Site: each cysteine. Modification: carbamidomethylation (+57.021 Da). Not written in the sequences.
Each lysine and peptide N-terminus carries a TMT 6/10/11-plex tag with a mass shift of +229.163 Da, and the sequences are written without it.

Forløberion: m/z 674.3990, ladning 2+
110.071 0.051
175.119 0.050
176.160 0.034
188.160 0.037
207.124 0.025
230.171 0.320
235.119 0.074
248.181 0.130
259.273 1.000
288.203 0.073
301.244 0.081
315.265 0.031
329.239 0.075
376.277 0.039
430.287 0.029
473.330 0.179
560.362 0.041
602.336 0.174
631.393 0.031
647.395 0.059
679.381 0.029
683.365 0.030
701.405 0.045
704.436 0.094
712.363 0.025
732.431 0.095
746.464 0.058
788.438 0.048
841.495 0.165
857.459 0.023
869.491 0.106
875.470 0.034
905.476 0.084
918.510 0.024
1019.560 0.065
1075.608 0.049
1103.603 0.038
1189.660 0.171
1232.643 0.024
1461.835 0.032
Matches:
1. VTGDVSSPK (confident, 99%)
PTMs: only the fixed ones | Monoisotopic mass: 1346.7811 Da | Precursor mass error: +1.7 ppm | Intensity explained: 34% | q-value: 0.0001 | From protein: Arginine biosynthesis bifunctional protein ArgJ (argJ, P36843) | Stretches of unproven order: G3-D4
Labelled peaks: 230.171 intact tag, 301.244 a1, 329.239 b1, 376.277 y1, 430.287 b2, 473.330 y2, 560.362 y3, 602.336 b4, 647.395 y4, 701.405 b5, 746.464 y5, 788.438 b6, 857.459 b7-18, 875.470 b7, 918.510 y7, 1019.560 y8

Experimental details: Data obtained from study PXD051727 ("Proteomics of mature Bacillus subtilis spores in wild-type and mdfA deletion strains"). The sample under study is from Bacillus subtilis PY79. Protein digestion was performed with trypsin. Tandem mass spectra were obtained on Orbitrap Fusion.